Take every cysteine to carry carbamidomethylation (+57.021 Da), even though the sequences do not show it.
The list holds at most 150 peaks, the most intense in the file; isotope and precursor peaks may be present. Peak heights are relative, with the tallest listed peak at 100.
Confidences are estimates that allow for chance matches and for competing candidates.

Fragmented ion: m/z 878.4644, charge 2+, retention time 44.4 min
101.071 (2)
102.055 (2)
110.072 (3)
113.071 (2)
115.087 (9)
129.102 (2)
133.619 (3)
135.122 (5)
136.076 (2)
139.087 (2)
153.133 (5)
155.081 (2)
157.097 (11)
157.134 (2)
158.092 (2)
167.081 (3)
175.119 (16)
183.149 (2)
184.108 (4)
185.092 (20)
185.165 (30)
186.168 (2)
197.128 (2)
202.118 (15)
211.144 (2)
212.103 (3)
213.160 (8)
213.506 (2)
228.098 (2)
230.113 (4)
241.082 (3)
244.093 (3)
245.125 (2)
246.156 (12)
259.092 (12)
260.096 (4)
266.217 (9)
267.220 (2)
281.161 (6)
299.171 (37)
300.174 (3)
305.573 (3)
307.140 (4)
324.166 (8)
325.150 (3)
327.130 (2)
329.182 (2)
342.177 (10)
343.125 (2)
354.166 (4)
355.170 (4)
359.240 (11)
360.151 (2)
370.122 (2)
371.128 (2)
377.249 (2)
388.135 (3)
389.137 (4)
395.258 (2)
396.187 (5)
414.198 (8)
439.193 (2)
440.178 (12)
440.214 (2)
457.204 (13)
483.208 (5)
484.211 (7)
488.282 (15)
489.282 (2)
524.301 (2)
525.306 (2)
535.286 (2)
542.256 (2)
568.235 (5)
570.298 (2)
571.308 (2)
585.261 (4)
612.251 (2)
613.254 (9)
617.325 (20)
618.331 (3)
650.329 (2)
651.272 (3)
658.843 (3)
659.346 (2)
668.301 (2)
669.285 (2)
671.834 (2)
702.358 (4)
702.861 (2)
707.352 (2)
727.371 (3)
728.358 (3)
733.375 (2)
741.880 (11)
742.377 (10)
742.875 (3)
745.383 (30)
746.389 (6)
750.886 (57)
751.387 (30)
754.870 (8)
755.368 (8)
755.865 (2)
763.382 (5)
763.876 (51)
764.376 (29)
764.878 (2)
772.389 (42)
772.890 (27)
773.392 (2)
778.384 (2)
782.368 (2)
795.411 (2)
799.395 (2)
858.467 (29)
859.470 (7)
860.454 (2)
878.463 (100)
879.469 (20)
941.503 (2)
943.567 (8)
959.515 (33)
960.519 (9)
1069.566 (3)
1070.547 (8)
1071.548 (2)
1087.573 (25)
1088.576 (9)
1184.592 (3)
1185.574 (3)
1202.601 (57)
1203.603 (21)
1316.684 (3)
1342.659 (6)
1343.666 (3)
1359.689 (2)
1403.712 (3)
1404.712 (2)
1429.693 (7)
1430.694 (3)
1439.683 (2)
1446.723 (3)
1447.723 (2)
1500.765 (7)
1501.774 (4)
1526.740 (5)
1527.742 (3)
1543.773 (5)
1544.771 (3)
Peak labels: y1 +R 175.119, y2 +A 246.156, y3 +L 359.240, y4 +E 488.282, y5 +E 617.325, y6 +Q 745.383, y7 +L 858.467, y8 +T 959.515, y9 +Q 1087.573, y10 +D 1202.601, y11 +R(+0.98) 1359.689, y12 +S 1446.723, y13 +P 1543.773, y13^2+ 772.389, b2 +LV 213.160, y1-NH3 158.092, y6-H2O 727.371, y6-NH3 728.358, y8-H2O 941.503, y9-H2O 1069.566, y9-NH3 1070.547, y9-H2O^2+ 535.286, y10-H2O 1184.592, y10-NH3 1185.574, y11-NH3 1342.659, y11-NH3^2+ 671.834, y12-NH3 1429.693, y13-NH3 1526.740, y13-H2O^2+ 763.382, y13-NH3^2+ 763.876, a2 185.165, precursor^2+ 878.463, internal-PS-CO 157.097, internal-PS-H2O 167.081, internal-PS 185.092, internal-VP 197.128, internal-QT-CO 202.118, internal-QT-H2O 212.103, internal-QT 230.113, internal-EE-H2O 241.082, internal-DQ 244.093, internal-SR(+0.98) 245.125, internal-EE 259.092, internal-PSR(+0.98)-H2O 324.166, internal-PSR(+0.98) 342.177, internal-SR(+0.98)D 360.151, internal-PSR(+0.98)D 457.204, internal-PSR(+0.98)DQ 585.261, imm Q 101.071, imm E 102.055, a2 iso1 186.168, internal-EE iso1 260.096, y4 iso1 489.282, y5 iso1 618.331, y6 iso1 746.389, y13-NH3^2+ iso1 764.376, y13-NH3^2+ iso2 764.878, y13^2+ iso1 772.890, y13^2+ iso2 773.392, y7 iso1 859.470, y8 iso1 960.519, y9-NH3 iso1 1071.548, y9 iso1 1088.576, y10 iso1 1203.603, y11-NH3 iso1 1343.666, y12-NH3 iso1 1430.694, y12 iso1 1447.723, y13-NH3 iso1 1527.742, y13 iso1 1544.771
ID: LVPSR(+0.98)DQTLQEELAR
Assignment confidence: fairly confident, 90%
Modified residues: citrullination on R5 | Chemical formula: C74H126N22O27 | Precursor mass error: -1.2 ppm | Explained intensity: 66% | Bond coverage: 13 of 14 | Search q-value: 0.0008 | Species: Mus musculus | Precursor neutral mass: 1754.914 Da

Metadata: The sample is from Mus musculus. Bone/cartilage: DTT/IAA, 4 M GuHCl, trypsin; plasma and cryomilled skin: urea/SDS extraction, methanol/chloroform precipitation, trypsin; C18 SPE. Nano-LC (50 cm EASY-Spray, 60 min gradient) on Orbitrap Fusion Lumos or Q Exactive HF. Experimental condition: treatment: pulsed SILAC heavy lysine diet. The peptides come from proteins digested with trypsin. Fragmentation type: HCD.